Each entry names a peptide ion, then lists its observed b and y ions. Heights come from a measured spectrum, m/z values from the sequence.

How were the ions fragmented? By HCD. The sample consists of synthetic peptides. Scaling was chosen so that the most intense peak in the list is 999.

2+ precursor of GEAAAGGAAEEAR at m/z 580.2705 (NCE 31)
175.119	32	y1
187.071	278	b2
246.156	53	y2
258.108	493	b3
329.146	220	b4
352.172	14	y7 2+
375.199	35	y3
380.683	19	y8 2+
400.183	87	b5
416.201	54	y9 2+
451.720	25	y10 2+
457.204	30	b6
487.239	53	y11 2+
504.241	74	y4
514.226	20	b7
575.278	147	y5
585.263	22	b8
646.315	83	y6
656.300	15	b9
703.337	292	y7
760.358	999	y8
831.396	683	y9
902.433	188	y10
973.470	77	y11

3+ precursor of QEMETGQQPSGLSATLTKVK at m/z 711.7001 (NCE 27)
147.113	177	y1
258.108	235	b2
374.276	62	y3
389.149	54	b3
475.324	69	y4
588.408	73	y5
601.361	999	y12 2+
665.390	117	y13 2+
676.261	70	b6
689.456	100	y6
757.930	600	y15 2+
760.493	89	y7
804.319	89	b7
808.454	827	y16 2+
847.525	330	y8
872.976	241	y17 2+
932.378	113	b8
938.496	510	y18 2+
960.609	63	y9
1017.630	197	y10
1104.662	104	y11
1201.715	595	y12

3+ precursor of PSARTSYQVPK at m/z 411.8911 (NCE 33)
147.113	272	y1
185.092	40	b2
244.166	999	y2
257.143	11	b5 2+
300.659	42	b6 2+
343.234	56	y3
382.190	64	b7 2+
412.230	61	b4
446.220	202	b8 2+
471.293	9	y4
525.291	47	y9 2+
568.807	256	y10 2+
600.310	82	b6
634.356	9	y5
721.388	14	y6
763.373	320	b7
822.436	11	y7
891.432	310	b8
990.500	17	b9

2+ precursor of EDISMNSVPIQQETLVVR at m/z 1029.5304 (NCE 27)
175.119	70	y1
245.077	35	b2
274.187	30	y2
358.161	21	b3
373.256	75	y3
587.388	28	y5
591.846	28	y10 2+
690.276	18	b6
844.489	29	y7
876.377	21	b8
972.547	59	y8
1182.684	999	y10
1281.753	66	y11
1368.785	59	y12
1482.828	71	y13

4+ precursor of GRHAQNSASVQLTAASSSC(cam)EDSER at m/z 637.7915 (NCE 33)
175.119	195	y1
376.183	164	b7 2+
391.194	261	y3
450.901	193	b13 3+
455.218	424	b9 2+
504.752	137	b10 2+
506.221	158	y4
527.269	103	b16 3+
568.781	999	b11 2+
625.323	255	b12 2+
635.263	352	y5
675.847	246	b13 2+
795.294	276	y6
882.326	439	y7
969.358	431	y8
1008.497	229	b10
1056.390	654	y9
1127.427	285	y10
1198.464	187	y11

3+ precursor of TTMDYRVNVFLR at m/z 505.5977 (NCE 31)
203.103	186	b2
218.139	3	y3 2+
288.203	14	y2
334.143	2	b3
384.671	2	b6 2+
435.271	38	y3
449.170	3	b4
452.280	25	y7 2+
533.811	999	y8 2+
591.325	410	y9 2+
656.845	872	y10 2+
670.837	1	b11 2+
707.369	227	y11 2+
747.451	25	y6
981.446	2	b8

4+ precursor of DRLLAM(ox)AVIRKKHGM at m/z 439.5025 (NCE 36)
150.058	347	y1
207.080	102	y2
249.655	14	b4 2+
272.135	454	b2
285.174	45	b5 2+
323.532	8	y8 3+
344.139	563	y3
347.211	14	y9 3+
358.692	61	b6 2+
378.719	21	y6 2+
385.219	933	b3
396.223	30	y10 3+
419.902	25	y11 3+
435.261	214	y7 2+
472.234	44	y4
484.795	354	y8 2+
498.303	863	b4
520.313	999	y9 2+
569.341	773	b5
593.831	375	y10 2+
600.329	33	y5
629.350	180	y11 2+
685.892	12	y12 2+
716.376	38	b6
756.430	29	y6
787.413	15	b7
869.514	48	y7
968.582	17	y8
1039.619	20	y9

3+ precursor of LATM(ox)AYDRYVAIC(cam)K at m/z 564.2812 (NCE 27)
147.113	174	y1
185.128	442	b2
286.176	97	b3
307.143	223	y2
420.228	35	y3
433.212	26	b4
455.252	57	y7 2+
491.265	134	y4
590.333	49	y5
594.298	154	y9 2+
629.816	361	y10 2+
703.334	323	y11 2+
753.858	999	y12 2+
789.376	552	y13 2+

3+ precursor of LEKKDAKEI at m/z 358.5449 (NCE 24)
132.102	49	y1
243.134	145	b2
250.166	24	b4 2+
307.679	73	b5 2+
352.203	25	y6 2+
389.239	20	y3
407.245	49	b7 2+
416.250	314	y7 2+
460.277	57	y4
471.766	674	b8 2+
480.772	999	y8 2+
575.304	54	y5
614.351	18	b5
703.398	96	y6

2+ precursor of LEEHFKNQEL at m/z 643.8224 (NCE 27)
132.102	82	y1
243.134	616	b2
458.238	288	y7 2+
509.235	270	b4
513.754	318	b8 2+
522.759	528	y8 2+
578.275	999	b9 2+
587.280	450	y9 2+
631.341	170	y5
656.304	283	b5
778.409	405	y6
784.399	209	b6
898.442	97	b7
915.468	221	y7
1044.511	159	y8
1173.553	94	y9

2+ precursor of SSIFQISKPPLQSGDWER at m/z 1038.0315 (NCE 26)
175.119	45	y1
288.155	38	b3
435.224	48	b4
490.241	79	y3
563.282	110	b5
676.366	125	b6
756.894	36	y13 2+
763.398	66	b7
891.493	67	b8
894.457	64	y15 2+
994.515	38	y17 2+
1087.517	41	y9
1184.569	999	y10
1312.664	61	y11
1399.696	227	y12
1512.781	43	y13
1900.944	39	b17
1900.992	39	y16